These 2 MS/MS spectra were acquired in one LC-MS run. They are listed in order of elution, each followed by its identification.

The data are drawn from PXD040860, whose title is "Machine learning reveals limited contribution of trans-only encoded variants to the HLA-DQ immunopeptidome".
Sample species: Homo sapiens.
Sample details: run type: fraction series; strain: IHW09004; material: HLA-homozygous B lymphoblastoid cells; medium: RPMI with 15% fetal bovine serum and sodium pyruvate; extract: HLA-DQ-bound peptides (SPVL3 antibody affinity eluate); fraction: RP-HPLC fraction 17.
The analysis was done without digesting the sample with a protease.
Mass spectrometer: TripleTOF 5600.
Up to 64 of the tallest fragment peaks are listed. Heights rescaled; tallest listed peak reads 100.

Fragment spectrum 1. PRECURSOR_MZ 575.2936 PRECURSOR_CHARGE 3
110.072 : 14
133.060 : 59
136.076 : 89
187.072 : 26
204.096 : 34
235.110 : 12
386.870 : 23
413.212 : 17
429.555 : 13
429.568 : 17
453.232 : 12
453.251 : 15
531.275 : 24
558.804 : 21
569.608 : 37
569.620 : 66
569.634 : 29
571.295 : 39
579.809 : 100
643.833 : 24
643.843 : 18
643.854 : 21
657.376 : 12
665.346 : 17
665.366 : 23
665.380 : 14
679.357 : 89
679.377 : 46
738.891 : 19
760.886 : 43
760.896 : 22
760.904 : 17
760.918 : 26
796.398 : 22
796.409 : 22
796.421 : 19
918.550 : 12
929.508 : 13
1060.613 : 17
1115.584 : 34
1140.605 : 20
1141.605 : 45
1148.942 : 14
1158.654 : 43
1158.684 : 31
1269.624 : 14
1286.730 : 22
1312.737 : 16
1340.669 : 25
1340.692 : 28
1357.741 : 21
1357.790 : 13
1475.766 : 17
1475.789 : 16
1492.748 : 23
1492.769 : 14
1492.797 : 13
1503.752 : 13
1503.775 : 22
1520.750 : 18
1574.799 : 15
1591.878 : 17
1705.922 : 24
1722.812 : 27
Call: TRRARASFPDQAYAN
Reliability: 0.90
Lower-ranked matches: n/a
Assigned peaks: 133.060 y1; 204.096 y2; 579.809 b10 2+; 643.843 b11 2+; 1357.741 b12; 679.357 b12 2+; 1520.750 b13; 760.886 b13 2+; 796.409 b14 2+; 187.072 y2-NH3; 929.508 b8-NH3; 1140.605 b10-H2O; 1141.605 b10-NH3; 571.295 b10-NH3 2+; 1269.624 b11-NH3; 1340.692 b12-NH3; 1503.752 b13-NH3; 1574.799 b14-NH3; 1492.769 a13; 569.620 p-NH3 3+; 235.110 int SF; 136.076 Y immonium

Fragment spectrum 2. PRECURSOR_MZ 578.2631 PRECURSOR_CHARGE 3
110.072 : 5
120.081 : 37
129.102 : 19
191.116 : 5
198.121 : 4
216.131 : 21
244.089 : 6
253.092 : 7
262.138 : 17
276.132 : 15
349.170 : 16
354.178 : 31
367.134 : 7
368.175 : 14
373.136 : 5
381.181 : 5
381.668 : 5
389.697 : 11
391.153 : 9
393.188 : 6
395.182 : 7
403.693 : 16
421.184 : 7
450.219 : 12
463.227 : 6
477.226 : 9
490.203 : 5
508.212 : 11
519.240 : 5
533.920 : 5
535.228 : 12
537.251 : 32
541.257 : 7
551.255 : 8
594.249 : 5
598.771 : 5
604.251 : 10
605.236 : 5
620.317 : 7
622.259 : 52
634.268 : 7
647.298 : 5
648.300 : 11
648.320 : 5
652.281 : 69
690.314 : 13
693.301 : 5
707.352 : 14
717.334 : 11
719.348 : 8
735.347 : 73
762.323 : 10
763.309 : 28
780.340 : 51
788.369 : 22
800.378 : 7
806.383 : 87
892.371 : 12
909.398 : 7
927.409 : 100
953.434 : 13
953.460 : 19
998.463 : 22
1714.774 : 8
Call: SPAHDNIAFQDSTSKD
Reliability: 0.99
Lower-ranked matches: n/a
Assigned peaks: 262.138 y2; 349.170 y3; 450.219 y4; 537.251 y5; 652.281 y6; 780.340 y7; 927.409 y8; 393.188 b4; 508.212 b5; 622.259 b6; 735.347 b7; 368.175 b7 2+; 806.383 b8; 403.693 b8 2+; 953.460 b9; 477.226 b9 2+; 541.257 b10 2+; 598.771 b11 2+; 800.378 b15 2+; 519.240 y5-H2O; 634.268 y6-H2O; 762.323 y7-H2O; 763.309 y7-NH3; 381.668 y7-H2O 2+; 909.398 y8-H2O; 490.203 b5-H2O; 604.251 b6-H2O; 605.236 b6-NH3; 717.334 b7-H2O; 788.369 b8-H2O; 395.182 b8-NH3 2+; 707.352 a7; 198.121 int SK-H2O; 216.131 int SK; 244.089 int QD; 253.092 int HD; 276.132 int FQ; 367.134 int HDN; 391.153 int DSTS; 421.184 int PAHD; 535.228 int PAHDN; 648.320 int PAHDNI; 110.072 H immonium; 120.081 F immonium